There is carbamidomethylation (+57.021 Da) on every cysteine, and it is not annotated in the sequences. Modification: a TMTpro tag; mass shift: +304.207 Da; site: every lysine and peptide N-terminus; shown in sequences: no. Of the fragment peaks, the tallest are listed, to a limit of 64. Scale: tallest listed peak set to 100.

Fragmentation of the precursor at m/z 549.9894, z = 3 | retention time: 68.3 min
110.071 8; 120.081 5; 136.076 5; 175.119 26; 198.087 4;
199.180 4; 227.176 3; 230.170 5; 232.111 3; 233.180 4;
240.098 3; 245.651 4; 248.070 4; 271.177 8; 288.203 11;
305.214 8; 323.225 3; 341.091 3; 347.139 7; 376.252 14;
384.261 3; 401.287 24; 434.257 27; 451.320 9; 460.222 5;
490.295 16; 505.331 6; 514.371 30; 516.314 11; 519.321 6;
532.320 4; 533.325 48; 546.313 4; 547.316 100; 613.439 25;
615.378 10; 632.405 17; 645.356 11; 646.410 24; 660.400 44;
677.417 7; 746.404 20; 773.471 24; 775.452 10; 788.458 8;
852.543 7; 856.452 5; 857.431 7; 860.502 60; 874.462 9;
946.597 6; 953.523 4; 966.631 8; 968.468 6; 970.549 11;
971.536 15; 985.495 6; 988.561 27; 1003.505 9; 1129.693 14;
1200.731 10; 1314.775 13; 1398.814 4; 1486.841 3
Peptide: ANGLQSCVIIIR (secure)
Modified residues: only the fixed ones
Elemental formula: C65[13C]7H127N19[15N]2O20S
Precursor mass error: +0.1 ppm
Matched intensity: 59%
Protein: Zinc finger RNA-binding protein (Zfr, Q562A2)
Protein positions: 915-926
Species: Rattus norvegicus
Matched peaks:
ion	m/z
y1	175.119
internal II-CO	199.180
internal II	227.176
internal SC	248.070
y2-NH3	271.177
y2	288.203
whole tag	305.214
internal SCV	347.139
b1	376.252
y3-NH3	384.261
y3	401.287
internal SCVI	460.222
b2	490.295
y4	514.371
a3	519.321
b3	547.316
y5	613.439
a4	632.405
b4	660.400
y6	773.471
b5	788.458
y7	860.502
y8-H2O	970.549
y8-NH3	971.536
y8	988.561

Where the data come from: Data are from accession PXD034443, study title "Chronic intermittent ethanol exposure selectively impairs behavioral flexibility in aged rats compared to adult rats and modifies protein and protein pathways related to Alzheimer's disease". Sample origin: Rattus norvegicus. Sample details: material: hippocampus; time: aged (70 weeks old at start); tmt mix: ethanol gavage and water gavage rats; fraction: 9. Proteins were cut into peptides with trypsin. Spectra from Q Exactive HF.